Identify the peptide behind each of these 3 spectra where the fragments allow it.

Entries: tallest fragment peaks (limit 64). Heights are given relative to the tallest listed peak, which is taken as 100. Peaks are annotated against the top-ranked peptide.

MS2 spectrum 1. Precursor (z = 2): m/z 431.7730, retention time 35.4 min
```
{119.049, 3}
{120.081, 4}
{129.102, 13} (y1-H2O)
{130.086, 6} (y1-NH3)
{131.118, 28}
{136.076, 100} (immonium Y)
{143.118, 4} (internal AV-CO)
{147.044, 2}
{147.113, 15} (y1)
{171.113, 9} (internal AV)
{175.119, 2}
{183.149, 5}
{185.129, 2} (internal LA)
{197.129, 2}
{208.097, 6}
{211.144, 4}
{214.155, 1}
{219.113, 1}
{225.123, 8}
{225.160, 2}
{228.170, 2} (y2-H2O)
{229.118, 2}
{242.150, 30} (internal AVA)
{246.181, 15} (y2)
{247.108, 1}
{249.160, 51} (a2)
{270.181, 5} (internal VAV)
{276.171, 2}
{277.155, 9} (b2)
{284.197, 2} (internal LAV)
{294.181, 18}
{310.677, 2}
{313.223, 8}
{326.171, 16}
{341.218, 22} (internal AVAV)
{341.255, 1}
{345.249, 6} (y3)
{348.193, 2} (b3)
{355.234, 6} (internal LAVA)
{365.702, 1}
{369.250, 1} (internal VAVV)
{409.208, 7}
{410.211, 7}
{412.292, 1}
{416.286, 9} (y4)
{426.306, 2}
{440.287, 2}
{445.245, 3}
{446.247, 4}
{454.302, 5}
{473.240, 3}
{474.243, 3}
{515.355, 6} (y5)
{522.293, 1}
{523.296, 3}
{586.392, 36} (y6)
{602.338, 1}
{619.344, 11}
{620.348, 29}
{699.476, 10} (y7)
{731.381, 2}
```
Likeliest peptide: YLAVAVVK (very strong, 99%)

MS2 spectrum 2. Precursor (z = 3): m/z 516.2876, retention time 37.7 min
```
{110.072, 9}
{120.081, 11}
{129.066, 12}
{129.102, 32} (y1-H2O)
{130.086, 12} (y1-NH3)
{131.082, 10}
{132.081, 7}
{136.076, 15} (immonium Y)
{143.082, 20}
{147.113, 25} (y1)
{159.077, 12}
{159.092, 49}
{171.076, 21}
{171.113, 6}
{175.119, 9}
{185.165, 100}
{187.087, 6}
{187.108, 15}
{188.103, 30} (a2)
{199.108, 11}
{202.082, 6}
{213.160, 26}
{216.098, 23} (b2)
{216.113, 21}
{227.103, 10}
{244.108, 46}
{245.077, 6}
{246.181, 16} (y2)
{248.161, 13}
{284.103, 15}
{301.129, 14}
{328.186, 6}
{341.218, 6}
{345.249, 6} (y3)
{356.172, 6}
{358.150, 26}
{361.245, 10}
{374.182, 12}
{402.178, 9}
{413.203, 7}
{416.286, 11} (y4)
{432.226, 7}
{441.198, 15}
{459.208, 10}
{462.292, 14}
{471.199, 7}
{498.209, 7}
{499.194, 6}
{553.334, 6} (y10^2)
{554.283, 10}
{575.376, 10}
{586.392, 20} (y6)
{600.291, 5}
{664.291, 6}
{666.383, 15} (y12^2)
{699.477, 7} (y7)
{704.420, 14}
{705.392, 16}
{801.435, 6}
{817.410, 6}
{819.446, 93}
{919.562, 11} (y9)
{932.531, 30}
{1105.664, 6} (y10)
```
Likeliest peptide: NTPEK[Carboxymethyl]GYLAVAVVK (moderate, 75%); anything else (very weak, 25%)

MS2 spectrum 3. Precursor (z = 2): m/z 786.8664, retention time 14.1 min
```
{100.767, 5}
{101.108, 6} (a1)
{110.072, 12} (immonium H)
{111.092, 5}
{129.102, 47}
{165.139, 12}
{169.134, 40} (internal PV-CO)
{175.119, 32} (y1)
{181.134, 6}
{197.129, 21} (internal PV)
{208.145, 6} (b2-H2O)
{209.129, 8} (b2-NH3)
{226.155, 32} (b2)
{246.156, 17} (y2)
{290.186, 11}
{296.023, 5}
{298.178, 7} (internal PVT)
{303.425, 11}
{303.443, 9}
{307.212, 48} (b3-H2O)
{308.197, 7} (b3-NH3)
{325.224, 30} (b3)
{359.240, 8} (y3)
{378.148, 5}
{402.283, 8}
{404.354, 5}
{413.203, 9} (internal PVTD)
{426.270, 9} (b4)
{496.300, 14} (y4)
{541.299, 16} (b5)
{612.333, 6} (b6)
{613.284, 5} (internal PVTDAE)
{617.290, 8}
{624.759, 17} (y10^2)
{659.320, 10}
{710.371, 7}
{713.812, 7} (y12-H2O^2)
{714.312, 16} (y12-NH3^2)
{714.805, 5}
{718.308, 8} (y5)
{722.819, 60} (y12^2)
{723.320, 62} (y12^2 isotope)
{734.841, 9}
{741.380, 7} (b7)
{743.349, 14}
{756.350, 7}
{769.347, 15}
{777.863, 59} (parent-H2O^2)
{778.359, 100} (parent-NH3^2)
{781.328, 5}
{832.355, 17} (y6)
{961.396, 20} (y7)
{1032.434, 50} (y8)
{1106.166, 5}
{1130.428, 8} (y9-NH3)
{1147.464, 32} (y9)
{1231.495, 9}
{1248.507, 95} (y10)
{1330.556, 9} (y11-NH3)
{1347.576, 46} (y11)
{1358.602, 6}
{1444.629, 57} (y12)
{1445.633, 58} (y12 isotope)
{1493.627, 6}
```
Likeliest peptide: KPVTDAENC[Cysteinyl]HLAR (strong, 90%)

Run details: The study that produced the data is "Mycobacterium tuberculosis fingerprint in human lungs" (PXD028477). Species listed for the study: Homo sapiens and Mycobacterium tuberculosis H37Rv. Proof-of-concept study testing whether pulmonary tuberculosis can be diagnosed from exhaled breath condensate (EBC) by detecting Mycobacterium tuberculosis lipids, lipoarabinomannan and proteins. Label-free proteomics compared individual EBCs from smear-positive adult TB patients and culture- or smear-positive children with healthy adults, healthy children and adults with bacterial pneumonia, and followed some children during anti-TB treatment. EBC lyophilised; 35 µg protein in 5% SDS, TCEP/chloroacetamide, S-Trap trypsin digestion; nanoLC C18 50 cm, 60 min gradient, Q Exactive HF-X DDA top12 HCD; Mascot search against human and M. tuberculosis H37Rv. Experimental condition: material: exhaled breath condensate; extract: total protein, trypsin digest. Digestion: trypsin. MS instrument: Q Exactive HF-X.